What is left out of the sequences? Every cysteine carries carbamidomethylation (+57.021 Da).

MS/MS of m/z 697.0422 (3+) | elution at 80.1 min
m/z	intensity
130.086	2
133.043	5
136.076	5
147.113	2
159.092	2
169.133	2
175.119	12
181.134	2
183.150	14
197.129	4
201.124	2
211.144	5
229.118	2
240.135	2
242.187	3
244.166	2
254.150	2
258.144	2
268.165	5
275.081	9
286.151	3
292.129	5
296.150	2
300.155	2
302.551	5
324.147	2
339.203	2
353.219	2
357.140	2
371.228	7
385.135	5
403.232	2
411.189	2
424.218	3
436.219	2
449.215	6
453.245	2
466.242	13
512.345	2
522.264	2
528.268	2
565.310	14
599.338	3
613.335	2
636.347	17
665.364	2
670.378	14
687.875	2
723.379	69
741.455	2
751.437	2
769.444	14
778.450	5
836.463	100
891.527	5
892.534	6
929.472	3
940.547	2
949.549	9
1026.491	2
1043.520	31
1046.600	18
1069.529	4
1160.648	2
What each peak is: imm C(cam) (133.043); imm Y (136.076); y1 (175.119); internal PI-CO (183.150); internal IS (201.124); internal PI (211.144); internal EV (229.118); internal KE-H2O (240.135); b2 (242.187); internal KE (258.144); internal CN (275.081); y2-NH3 (286.151); internal YQ (292.129); internal VEA (300.155); b3-H2O (353.219); b3 (371.228); y3-NH3 (449.215); y3 (466.242); b9++ (522.264); y4 (565.310); b5 (599.338); y5 (636.347); b6 (670.378); y6 (723.379); a7 (741.455); b7-H2O (751.437); b7 (769.444); y7 (836.463); b8 (929.472); y8 (949.549); b9-NH3 (1026.491); b9 (1043.520); y9 (1046.600); y10 (1160.648)
Best match: LKEVEAVCNPIISAVYQR
Confidence in the match: 99%
PTMs: only the fixed ones
Calculated mass: 2088.1038 Da
Error: +0.5 ppm
Backbone bonds with an ion: 14 of 17
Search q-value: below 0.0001
From protein: Luminal-binding protein 4 (KK1_036273, A0A151RID0)
Position in protein: 628-645
Organism: Cajanus cajan
Precursor neutral mass: 2088.105 Da
Order not shown by the fragments: L1-K2, V4-E5, Y16-Q17
Probable second peptide in the scan: QSDAVLLGAIGGYK [z=2] - y1 (147.113); y4 (424.218); y7 (665.364); y8 (778.450); y9 (891.527)

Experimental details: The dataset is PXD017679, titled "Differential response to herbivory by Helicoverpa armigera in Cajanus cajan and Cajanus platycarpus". Origin (species): Cajanus cajan. Sample conditions: material: leaf. Proteolysis: trypsin. Acquisition was done on Q Exactive HF.